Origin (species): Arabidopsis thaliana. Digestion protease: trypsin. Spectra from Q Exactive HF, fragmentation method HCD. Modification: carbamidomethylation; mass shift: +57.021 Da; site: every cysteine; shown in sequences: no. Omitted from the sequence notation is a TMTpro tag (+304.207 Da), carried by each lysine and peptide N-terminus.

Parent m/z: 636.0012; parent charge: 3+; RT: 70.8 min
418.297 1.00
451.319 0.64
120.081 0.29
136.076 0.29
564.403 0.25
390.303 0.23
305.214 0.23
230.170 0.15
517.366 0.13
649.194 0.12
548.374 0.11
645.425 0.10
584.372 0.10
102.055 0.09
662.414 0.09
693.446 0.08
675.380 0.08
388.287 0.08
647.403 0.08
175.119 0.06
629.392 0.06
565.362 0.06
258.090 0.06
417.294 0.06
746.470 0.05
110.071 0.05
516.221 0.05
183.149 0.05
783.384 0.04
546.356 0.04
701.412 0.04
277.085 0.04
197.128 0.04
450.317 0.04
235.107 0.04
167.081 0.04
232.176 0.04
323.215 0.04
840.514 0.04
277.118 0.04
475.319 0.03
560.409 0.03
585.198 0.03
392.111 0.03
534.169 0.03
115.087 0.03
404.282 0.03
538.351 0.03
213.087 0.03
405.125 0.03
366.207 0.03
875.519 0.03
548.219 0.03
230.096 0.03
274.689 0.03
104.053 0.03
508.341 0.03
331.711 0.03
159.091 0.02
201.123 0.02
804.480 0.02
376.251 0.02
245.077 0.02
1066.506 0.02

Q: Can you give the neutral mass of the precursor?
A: Evaluating 3 × (m/z − 1.00728) gives 1904.982 Da.

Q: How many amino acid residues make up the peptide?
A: Peptide length = 10 residues.

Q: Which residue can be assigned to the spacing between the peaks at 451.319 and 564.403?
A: A residue mass of 113.084, that of leucine or isoleucine (L/I), matches the observed gap of 113.084.

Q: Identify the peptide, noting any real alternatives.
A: IPCM(ox)EDFELK [confident, 99%]

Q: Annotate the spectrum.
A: {"102.055": "immonium E", "104.053": "immonium M", "120.081": "immonium F", "230.096": "int. PC-CO", "245.077": "int. ED", "258.090": "int. PC", "277.085": "int. M(ox)E", "277.118": "int. FE", "305.214": "intact tag", "390.303": "a1+", "392.111": "int. M(ox)ED", "405.125": "int. PCM(ox)", "418.297": "b1+", "451.319": "y1+", "534.169": "int. PCM(ox)E", "564.403": "y2+", "649.194": "int. PCM(ox)ED", "675.380": "b3+", "693.446": "y3+", "840.514": "y4+"}

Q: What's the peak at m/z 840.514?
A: What appears at m/z 840.514 is y4+, namely the last 4 residues (FELK), charge 1+.

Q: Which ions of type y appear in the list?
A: y1, y2, y3 and y4.